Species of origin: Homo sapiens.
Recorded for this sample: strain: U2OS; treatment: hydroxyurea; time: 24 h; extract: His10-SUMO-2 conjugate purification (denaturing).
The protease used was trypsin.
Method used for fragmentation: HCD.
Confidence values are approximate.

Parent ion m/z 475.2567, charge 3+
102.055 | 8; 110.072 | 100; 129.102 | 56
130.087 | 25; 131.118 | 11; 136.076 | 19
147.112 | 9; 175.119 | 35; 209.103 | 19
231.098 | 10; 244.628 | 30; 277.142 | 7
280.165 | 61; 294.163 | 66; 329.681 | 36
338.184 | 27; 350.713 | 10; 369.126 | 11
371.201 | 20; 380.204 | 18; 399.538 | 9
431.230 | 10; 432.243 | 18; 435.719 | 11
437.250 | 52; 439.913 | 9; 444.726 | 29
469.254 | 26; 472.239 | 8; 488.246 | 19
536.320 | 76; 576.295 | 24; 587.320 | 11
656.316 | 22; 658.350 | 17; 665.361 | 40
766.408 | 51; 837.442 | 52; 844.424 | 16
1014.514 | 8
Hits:
  HRHGVATEVVYR (99%)
PTMs: none; Calculated mass: 1422.7480 Da; Precursor mass error: +0.2 ppm; Backbone bonds with an ion: 10 of 11; Protein match: GDNF-inducible zinc finger protein 1 (GZF1, Q9H116); Species: Homo sapiens; Measured neutral mass: 1422.748 Da; Order not fixed by the main ion series: H1-R2
Fragment ions:
102.055 | 8 = imm(E); 110.072 | 100 = imm(H); 129.102 | 56 = unassigned
130.087 | 25 = unassigned; 131.118 | 11 = unassigned; 136.076 | 19 = imm(Y)
147.112 | 9 = unassigned; 175.119 | 35 = y1; 209.103 | 19 = unassigned
231.098 | 10 = int TE; 244.628 | 30 = b4(2+); 277.142 | 7 = b2-17
280.165 | 61 = unassigned; 294.163 | 66 = b2; 329.681 | 36 = b6(2+)
338.184 | 27 = y2; 350.713 | 10 = unassigned; 369.126 | 11 = unassigned
371.201 | 20 = b7-18(2+); 380.204 | 18 = b7(2+); 399.538 | 9 = unassigned
431.230 | 10 = b3; 432.243 | 18 = unassigned; 435.719 | 11 = b8-18(2+)
437.250 | 52 = y3; 439.913 | 9 = unassigned; 444.726 | 29 = b8(2+)
469.254 | 26 = p-18(3+); 472.239 | 8 = unassigned; 488.246 | 19 = b4
536.320 | 76 = y4; 576.295 | 24 = unassigned; 587.320 | 11 = b5
656.316 | 22 = unassigned; 658.350 | 17 = b6; 665.361 | 40 = y5
766.408 | 51 = y6; 837.442 | 52 = y7; 844.424 | 16 = unassigned
1014.514 | 8 = unassigned